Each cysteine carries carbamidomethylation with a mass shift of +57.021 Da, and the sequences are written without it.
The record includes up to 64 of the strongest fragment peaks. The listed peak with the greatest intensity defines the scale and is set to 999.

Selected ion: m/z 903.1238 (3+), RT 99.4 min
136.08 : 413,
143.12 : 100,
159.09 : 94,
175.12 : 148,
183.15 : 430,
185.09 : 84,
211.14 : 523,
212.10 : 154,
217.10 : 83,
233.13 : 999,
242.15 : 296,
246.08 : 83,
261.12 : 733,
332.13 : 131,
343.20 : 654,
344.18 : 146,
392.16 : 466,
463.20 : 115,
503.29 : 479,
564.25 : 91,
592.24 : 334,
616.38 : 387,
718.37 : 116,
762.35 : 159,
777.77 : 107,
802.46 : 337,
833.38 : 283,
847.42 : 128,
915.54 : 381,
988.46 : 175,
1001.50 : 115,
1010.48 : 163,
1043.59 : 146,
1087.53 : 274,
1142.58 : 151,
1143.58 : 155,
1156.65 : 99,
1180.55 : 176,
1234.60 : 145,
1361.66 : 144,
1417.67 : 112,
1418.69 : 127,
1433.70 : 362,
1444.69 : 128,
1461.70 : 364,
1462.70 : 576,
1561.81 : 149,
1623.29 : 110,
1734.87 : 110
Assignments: y5 503.29 | y6 616.38 | y7 802.46 | y8 915.54 | y9 1043.59 | y14 1561.81 | b2 261.12 | b3 392.16 | b4 463.20 | b5 592.24 | b7 762.35 | a2 233.13 | a5 564.25 | PN internal 212.10 | QL internal 242.15 | MAE internal 332.13 | Y immonium 136.08 | W immonium 159.09
Rank 1: PYMAELGLVGDGPNSYQLWLGGNKK (high, 90%)
Modifications: none; Elemental formula: C123H187N31O36S; Monoisotopic mass: 2706.3476 Da; Matched intensity: 48%; Taxon: Cajanus cajan; Observed mass: 2706.350 Da; Order not shown by the fragments: P1-Y2, L6-G7, L8-D11, G12-Y16, G21-K25

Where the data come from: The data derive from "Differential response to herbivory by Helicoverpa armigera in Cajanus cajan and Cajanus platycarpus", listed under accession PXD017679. The sample was obtained from Cajanus cajan. The sample: material: leaf. The protein sample was treated with trypsin for digestion. The mass spectrometer was Q Exactive HF.